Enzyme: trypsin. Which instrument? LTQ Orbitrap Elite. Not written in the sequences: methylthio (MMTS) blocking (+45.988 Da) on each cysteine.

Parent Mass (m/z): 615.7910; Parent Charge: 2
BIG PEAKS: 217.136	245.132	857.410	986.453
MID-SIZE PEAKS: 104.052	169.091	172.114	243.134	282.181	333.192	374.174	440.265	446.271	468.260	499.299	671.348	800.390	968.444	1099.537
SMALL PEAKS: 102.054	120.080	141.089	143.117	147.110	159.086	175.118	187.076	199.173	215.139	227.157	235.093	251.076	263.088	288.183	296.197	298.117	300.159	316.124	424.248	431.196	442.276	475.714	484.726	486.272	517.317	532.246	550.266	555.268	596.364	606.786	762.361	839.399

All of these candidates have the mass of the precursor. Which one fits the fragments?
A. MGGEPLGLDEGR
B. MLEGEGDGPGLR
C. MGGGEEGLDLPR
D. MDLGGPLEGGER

The answer is B. Matched ions (b and y): 3 for A, 11 for B, 3 for C and 3 for D.

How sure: 0.99
Identified fragments:
217.136,a2
986.453,y10
857.410,y9
245.132,b2
499.299,y5
671.348,y7
800.390,y8
968.444,y10-H2O
1099.537,y11
104.052,imm(M)
374.174,b3
243.134,int LE
442.276,y4
175.118,y1
215.139,int LE-CO
606.786,p-H2O 2+
102.054,imm(E)
431.196,b4
839.399,y9-H2O
484.726,y10-H2O 2+